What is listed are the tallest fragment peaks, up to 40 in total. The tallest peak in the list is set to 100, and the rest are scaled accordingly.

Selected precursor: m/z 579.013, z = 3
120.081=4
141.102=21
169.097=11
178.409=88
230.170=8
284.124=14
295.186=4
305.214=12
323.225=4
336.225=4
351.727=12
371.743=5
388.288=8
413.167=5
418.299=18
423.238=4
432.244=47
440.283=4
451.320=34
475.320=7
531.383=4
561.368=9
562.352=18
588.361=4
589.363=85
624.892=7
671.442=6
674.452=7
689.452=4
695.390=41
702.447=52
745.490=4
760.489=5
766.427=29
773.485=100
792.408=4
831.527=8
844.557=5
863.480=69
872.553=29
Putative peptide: [TMTpro]-LGNLAVPADEK[TMTpro]
How sure: secure, 99%
Modified residues: a TMTpro tag on the N-terminus and a TMTpro tag on K11 | Chemical formula: C65[13C]14H133N15[15N]4O23 | Monoisotopic mass: 1734.0173 Da | Bond coverage: 9 of 10 | Protein: Alsin (ALS2, Q96Q42) | Position in protein: 1282-1292 | Precursor neutral mass: 1734.017 Da
Peak assignments:
141.102 → internal-PA-CO
169.097 → internal-PA
284.124 → internal-PAD
305.214 → whole tag
413.167 → internal-PADE
418.299 → b1+
423.238 → y5-H2O++
432.244 → y5++
451.320 → y1+
475.320 → b2+
561.368 → a3+
562.352 → y2-H2O+
589.363 → b3+
674.452 → a4+
695.390 → y3+
702.447 → b4+
745.490 → a5+
766.427 → y4+
773.485 → b5+
844.557 → a6+
863.480 → y5+
872.553 → b6+

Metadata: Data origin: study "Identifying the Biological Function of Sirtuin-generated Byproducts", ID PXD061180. Material from Homo sapiens was analysed. Recorded for this sample: strain: HCT116; material: cell lysate; extract: soluble fraction after 48-58 °C heat gradient; multiplexed treatments: water control, O-acetyl-ADP-ribose, ADP-ribose, nicotinamide, NAD, AMP (1 mM each). Digestion of the proteins employed trypsin. Instrument: Orbitrap Fusion Lumos (fragmentation by HCD).